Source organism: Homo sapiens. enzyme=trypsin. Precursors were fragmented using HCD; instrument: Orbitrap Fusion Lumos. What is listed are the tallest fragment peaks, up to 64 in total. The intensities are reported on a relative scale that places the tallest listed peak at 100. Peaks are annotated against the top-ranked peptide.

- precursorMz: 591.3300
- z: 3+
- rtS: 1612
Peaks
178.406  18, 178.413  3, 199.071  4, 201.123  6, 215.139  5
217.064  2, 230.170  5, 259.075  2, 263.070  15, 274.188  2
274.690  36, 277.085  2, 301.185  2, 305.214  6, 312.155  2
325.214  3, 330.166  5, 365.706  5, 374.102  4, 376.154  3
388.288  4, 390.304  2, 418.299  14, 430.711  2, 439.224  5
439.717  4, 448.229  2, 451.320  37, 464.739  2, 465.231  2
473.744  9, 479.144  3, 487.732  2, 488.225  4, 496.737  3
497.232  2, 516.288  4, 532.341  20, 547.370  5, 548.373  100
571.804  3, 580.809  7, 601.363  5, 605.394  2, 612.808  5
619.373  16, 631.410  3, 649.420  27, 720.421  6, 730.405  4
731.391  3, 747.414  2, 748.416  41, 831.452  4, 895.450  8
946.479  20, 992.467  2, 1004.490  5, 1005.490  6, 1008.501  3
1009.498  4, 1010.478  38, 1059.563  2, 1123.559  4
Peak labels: [(451.320, "y1 +K[TMTpro]"), (548.373, "y2 +P"), (274.690, "y2++"), (649.420, "y3 +T"), (325.214, "y3++"), (418.299, "b1 +[TMTpro]-L"), (532.341, "b2 +N"), (619.373, "b3 +S"), (748.416, "b4 +E"), (895.450, "b5 +M[Oxidation]"), (1010.478, "b6 +D"), (1123.559, "b7 +I"), (631.410, "y3-H2O"), (601.363, "b3-H2O"), (730.405, "b4-H2O"), (731.391, "b4-NH3"), (831.452, "b5-CH4SO"), (946.479, "b6-CH4SO"), (992.467, "b6-H2O"), (1059.563, "b7-CH4SO"), (390.304, "a1"), (720.421, "a4"), (215.139, "int. IT"), (259.075, "int. EM[Oxidation]-H2O"), (263.070, "int. M[Oxidation]D"), (277.085, "int. EM[Oxidation]"), (312.155, "int. DIT-H2O"), (330.166, "int. DIT"), (376.154, "int. M[Oxidation]DI"), (479.144, "int. SEM[Oxidation]D"), (305.214, "cleaved tag")]
Shortlist:
1. [TMTpro]-LNSEM[Oxidation]DITPK[TMTpro] - 99%
Modified residues: a TMTpro tag on the N-terminus, oxidation on M5 and a TMTpro tag on K10; Precursor mass error: -0.1 ppm; Matched intensity: 76%; Backbone bonds with an ion: 9 of 9; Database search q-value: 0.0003; Protein's organism: Homo sapiens; Measured neutral mass: 1770.968 Da; Order not shown by the fragments: none